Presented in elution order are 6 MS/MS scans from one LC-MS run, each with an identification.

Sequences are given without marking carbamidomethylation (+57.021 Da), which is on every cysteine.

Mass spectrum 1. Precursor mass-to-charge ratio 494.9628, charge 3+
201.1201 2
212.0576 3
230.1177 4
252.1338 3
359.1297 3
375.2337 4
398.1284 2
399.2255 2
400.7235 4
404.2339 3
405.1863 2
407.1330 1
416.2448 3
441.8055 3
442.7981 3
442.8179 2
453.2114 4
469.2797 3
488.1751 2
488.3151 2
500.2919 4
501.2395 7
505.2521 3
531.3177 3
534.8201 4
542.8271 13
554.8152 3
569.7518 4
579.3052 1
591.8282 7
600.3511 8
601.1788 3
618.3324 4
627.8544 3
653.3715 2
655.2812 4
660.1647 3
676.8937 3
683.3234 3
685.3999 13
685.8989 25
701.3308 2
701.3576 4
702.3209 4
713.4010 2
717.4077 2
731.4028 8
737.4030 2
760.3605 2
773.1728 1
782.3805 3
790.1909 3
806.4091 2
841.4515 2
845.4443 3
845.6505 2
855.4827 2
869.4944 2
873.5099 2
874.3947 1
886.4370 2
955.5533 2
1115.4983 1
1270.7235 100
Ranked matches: {"LVADLVRGQKVER": "90%"}
Modified residues: none
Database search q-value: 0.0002
Protein match: Large ribosomal subunit protein uL22 (rplV, A5FMZ5)
Taxon: Flavobacterium johnsoniae
Assignments: 531.32 = y4 | 542.83 = y9^2 | 600.35 = y10^2 | 1270.72 = y11 | 685.40 = y12^2 | 399.23 = b4 | 855.48 = y7-17 | 591.83 = y10-17^2 | 676.89 = y12-17^2 | 375.23 = b7-18^2 | 404.23 = b8-17^2

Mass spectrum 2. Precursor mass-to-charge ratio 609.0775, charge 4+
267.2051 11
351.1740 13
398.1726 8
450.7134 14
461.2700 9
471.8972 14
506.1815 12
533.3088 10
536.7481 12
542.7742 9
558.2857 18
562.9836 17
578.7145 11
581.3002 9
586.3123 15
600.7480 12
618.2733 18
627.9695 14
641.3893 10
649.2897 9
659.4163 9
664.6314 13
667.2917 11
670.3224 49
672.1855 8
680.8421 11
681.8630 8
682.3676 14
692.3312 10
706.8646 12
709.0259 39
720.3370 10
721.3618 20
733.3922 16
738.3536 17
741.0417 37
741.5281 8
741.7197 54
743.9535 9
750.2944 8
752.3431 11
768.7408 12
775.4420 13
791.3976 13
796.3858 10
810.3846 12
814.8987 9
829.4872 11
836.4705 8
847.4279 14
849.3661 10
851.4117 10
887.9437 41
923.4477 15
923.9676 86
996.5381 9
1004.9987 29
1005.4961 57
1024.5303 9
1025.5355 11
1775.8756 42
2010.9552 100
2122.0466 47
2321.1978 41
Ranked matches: {"LVVLYAGNKDAQHSYIEAAKDK": "90%"}
Modified residues: none
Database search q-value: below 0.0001
Protein match: Molecular chaperone HtpG (SAMN05444388_103243, A0A1M5KWR6)
Taxon: Flavobacterium johnsoniae
Assignments: 461.27 = y4 | 1024.53 = y9 | 581.30 = y10^2 | 680.84 = y12^2 | 738.35 = y13^2 | 887.94 = y16^2 | 923.45 = y17^2 | 1005.00 = y18^2 | 670.32 = y18^3 | 2122.05 = y19 | 741.04 = y20^3 | 659.42 = b6 | 641.39 = b6-18 | 1005.50 = y18^2 M+1 | 1025.54 = y9 M+1

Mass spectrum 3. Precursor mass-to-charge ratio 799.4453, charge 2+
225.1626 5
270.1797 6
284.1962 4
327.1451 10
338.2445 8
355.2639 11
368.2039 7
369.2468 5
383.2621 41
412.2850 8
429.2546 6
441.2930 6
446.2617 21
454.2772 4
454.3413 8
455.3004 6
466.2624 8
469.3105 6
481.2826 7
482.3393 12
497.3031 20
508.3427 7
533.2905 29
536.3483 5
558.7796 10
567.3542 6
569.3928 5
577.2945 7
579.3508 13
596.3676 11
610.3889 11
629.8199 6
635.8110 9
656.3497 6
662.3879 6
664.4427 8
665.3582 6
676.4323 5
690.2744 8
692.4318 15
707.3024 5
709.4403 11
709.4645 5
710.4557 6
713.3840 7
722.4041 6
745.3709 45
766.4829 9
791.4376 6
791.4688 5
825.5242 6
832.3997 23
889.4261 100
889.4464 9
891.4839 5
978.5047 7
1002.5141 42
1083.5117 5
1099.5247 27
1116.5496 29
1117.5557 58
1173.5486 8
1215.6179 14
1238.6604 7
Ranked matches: {"GVLLVNLGSPDSPTTK": "99%"}
Modified residues: none
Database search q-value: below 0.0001
Protein match: Ferrochelatase (hemH, A0A1J7BUK0)
Taxon: Flavobacterium johnsoniae
Assignments: 446.26 = y4 | 533.29 = y5 | 745.37 = y7 | 832.40 = y8 | 889.43 = y9 | 1002.51 = y10 | 1116.55 = y11 | 558.78 = y11^2 | 1215.62 = y12 | 270.18 = b3 | 383.26 = b4 | 482.34 = b5 | 596.37 = b6 | 709.46 = b7 | 766.48 = b8 | 1099.52 = y11-17 | 656.35 = y13-17^2 | 579.35 = b6-17 | 692.43 = b7-17 | 454.34 = a5

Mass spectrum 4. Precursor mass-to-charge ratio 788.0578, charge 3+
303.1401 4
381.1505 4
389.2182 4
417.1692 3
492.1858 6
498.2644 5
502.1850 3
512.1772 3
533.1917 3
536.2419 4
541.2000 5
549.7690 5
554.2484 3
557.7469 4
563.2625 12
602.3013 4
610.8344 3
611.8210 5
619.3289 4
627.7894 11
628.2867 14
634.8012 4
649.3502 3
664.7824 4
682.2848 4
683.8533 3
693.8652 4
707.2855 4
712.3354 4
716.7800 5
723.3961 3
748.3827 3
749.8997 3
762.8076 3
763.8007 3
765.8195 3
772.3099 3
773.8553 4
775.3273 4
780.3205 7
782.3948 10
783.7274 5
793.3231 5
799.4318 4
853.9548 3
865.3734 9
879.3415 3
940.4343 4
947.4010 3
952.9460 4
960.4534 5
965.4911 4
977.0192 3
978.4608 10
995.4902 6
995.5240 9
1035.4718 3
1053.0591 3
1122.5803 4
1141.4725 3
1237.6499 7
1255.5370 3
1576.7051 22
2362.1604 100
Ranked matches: {"SEYRDDVLFELGNTYVADKK": "90%"}
Modified residues: none
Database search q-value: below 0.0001
Protein match: Tetratricopeptide repeat-containing protein (SAMN05444388_10615, A0A1M5PRA7)
Taxon: Flavobacterium johnsoniae
Assignments: 995.52 = y9 | 498.26 = y9^2 | 1237.65 = y11 | 619.33 = y11^2 | 865.37 = b7 | 978.46 = b8 | 563.26 = b9^2 | 627.79 = b10^2 | 683.85 = y12-18^2 | 960.45 = b8-18 | 2362.16 = prec | 628.29 = b10^2 M+1

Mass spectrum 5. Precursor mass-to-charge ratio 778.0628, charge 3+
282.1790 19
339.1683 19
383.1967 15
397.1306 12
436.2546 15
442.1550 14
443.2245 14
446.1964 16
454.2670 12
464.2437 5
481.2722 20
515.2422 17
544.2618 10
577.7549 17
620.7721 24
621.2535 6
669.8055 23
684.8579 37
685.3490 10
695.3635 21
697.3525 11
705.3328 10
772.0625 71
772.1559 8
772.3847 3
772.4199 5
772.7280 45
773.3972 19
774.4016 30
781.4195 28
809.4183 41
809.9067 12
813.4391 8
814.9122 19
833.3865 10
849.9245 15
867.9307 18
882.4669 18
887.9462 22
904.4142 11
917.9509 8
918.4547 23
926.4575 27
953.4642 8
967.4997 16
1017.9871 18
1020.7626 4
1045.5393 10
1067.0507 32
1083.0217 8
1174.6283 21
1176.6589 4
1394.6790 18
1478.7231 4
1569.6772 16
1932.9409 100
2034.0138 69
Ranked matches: {"QAVTVTDLDTDKVIQYTYMK": "90%"}
Modified residues: none
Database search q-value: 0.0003
Protein match: Lipoprotein (SAMN05444388_10473, A0A1M5M7H3)
Taxon: Flavobacterium johnsoniae
Assignments: 705.33 = y5 | 833.39 = y6 | 1045.54 = y8 | 695.36 = y11^2 | 809.42 = y13^2 | 1932.94 = y16 | 2034.01 = y17 | 1067.05 = y18^2 | 383.20 = b4-17 | 481.27 = b5-18 | 697.35 = b7-18 | 926.46 = b9-17 | 684.86 = b13-18^2 | 685.35 = b13-17^2 | 772.06 = prec-18^3 | 772.38 = prec-17^3

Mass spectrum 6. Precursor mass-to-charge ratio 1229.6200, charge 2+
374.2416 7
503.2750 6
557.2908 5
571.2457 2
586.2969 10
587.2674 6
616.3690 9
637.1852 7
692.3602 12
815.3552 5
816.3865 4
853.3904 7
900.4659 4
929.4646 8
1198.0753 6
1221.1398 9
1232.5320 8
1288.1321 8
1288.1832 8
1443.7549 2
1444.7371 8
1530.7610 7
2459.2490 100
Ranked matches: {"IEETNEVLSSDNNGNIIIENLK": "90%"}
Modified residues: none
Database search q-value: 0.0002
Protein match: TonB-dependent receptor, plug (Fjoh_3092, A5FFB9)
Taxon: Flavobacterium johnsoniae
Assignments: 374.24 = y3 | 503.28 = y4 | 616.37 = y5 | 1443.75 = y13 | 1530.76 = y14 | 587.27 = b5

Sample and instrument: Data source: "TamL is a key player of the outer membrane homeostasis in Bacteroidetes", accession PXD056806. The biological material was derived from Flavobacterium johnsoniae. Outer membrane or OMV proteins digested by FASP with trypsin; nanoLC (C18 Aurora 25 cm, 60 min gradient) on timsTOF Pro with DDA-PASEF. Conditions of this sample: medium: CYE medium. Cleaved with trypsin. For these measurements the instrument was timsTOF Pro.